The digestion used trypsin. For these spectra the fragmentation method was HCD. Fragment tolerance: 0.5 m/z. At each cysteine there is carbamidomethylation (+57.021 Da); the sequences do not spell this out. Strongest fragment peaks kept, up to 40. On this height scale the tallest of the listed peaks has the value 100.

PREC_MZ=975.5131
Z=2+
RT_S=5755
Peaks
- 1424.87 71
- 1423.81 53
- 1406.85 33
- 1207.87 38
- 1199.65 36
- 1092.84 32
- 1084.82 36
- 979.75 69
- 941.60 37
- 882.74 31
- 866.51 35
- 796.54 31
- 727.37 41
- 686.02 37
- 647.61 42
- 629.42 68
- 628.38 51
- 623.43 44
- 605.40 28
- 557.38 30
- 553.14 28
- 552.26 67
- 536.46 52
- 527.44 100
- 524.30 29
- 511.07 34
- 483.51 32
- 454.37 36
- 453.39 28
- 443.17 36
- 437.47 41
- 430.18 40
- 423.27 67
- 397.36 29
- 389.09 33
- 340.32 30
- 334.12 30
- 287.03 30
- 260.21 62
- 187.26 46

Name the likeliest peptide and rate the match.
  TLAHEAQDLLDDTPAVLK (confident, 99%)

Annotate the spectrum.
260.21 is y2+, 430.18 is y4+, 527.44 is y5+, 628.38 is y6+, 1084.82 is y10+, 1199.65 is y11+, 423.27 is b4+, 552.26 is b5+, 623.43 is b6+, 866.51 is b8+, 979.75 is b9+, 1092.84 is b10+, 1207.87 is b11+, 1423.81 is b13+, 796.54 is b15++, 605.40 is b6-H2O+, 187.26 is a2+, 524.30 is a5+, 553.14 is b5+ isotope